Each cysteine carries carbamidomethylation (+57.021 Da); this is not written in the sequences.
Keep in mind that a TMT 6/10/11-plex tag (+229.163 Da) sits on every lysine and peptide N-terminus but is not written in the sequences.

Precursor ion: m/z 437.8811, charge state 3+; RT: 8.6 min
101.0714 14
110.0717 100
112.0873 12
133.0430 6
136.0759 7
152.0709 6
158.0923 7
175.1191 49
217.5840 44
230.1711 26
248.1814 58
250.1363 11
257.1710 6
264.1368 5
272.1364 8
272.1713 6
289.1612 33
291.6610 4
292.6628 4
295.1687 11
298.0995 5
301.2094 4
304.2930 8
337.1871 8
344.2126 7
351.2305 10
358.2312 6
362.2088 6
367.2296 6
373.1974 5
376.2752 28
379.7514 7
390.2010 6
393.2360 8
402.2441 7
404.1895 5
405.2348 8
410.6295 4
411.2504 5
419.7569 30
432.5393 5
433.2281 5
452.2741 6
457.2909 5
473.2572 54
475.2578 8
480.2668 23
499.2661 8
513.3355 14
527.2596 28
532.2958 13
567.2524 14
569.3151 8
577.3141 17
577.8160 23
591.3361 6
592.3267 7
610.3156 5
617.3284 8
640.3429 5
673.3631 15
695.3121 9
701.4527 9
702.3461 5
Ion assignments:
* 175.12 = y1 +R
* 289.16 = y2 +N
* 404.19 = y3 +D
* 567.25 = y4 +Y
* 695.31 = y5 +Q
* 393.24 = b1 +Y
* 480.27 = b2 +S
* 617.33 = b3 +H
* 373.20 = b4^2 +Q
* 158.09 = y1-17
* 272.14 = y2-17
* 452.27 = a2
* 101.07 = imm. Q
* 110.07 = imm. H
* 112.09 = imm. R-17
* 136.08 = imm. Y
* 230.17 = tag ion
Possible peptides:
- YSHQYDNR (confidence 0.99)
Mods: only the fixed ones
Chemical formula: C54[13C]4H83N16[15N]O18
Calculated monoisotopic mass: 1310.6207 Da
Mass error: +0.6 ppm
Bond coverage: 7 of 7
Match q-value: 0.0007
Protein: Zinc finger FYVE domain-containing protein 1 (Zfyve1, D4A3T4)
Residues: 461-468
Organism: Rattus norvegicus
Order not shown by the fragments: none

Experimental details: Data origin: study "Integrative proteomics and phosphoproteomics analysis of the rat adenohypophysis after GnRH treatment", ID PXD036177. Organism of origin: Rattus norvegicus. Sample details: material: adenohypophysis; multiplexed conditions: negative control and GnRH (gonadorelin) treated. For digestion, trypsin was used. The peptide ions were fragmented by HCD; the mass spectrometer was Q Exactive HF.